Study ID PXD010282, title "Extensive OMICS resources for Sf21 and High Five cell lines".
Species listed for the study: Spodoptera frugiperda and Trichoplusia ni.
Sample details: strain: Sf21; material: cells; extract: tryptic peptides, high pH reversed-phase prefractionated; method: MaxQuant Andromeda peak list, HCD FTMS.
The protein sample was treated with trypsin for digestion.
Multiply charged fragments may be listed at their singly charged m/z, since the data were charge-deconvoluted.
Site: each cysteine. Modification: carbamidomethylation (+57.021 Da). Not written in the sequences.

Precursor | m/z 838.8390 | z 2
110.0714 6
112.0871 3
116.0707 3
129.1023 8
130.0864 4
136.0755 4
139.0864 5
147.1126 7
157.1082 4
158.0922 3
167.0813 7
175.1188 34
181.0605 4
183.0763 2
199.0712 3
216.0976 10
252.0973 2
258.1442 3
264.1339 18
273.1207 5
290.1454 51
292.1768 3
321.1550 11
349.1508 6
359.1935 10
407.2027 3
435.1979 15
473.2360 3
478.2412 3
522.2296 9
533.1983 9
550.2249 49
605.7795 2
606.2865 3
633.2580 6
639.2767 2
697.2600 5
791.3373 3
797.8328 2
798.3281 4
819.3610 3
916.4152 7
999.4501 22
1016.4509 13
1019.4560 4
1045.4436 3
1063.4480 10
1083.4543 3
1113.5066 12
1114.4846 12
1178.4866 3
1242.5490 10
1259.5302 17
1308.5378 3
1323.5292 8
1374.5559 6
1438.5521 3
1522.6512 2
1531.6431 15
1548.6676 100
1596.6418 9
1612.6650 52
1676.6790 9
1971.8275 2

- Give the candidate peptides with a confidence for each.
  RYDDM(+15.99)PPM(+15.99)YADDR
ID confidence: 99%

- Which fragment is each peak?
  112.0871	Imm-R-NH3
136.0755	Imm-Y
157.1082	y1-H2O+
158.0922	y1-NH3+
175.1188	y1+
273.1207	y2-NH3+
290.1454	y2+
292.1768	a2+
407.2027	a3+
435.1979	b3+
522.2296	a4+
533.1983	b4-NH3+
550.2249	b4+
633.2580	b5-CH4SO+
639.2767	y5+
697.2600	b5+
819.3610	y7-CH4SO+
916.4152	y8-CH4SO+
1063.4480	y9-CH4SO+
1323.5292	b11-CH4SO+
1438.5521	b12-CH4SO+

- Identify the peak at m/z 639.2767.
  Peak at m/z 639.2767, assigned y5+: the last 5 residues (YADDR), charge 1+.

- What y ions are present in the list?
  y1, y2 and y5.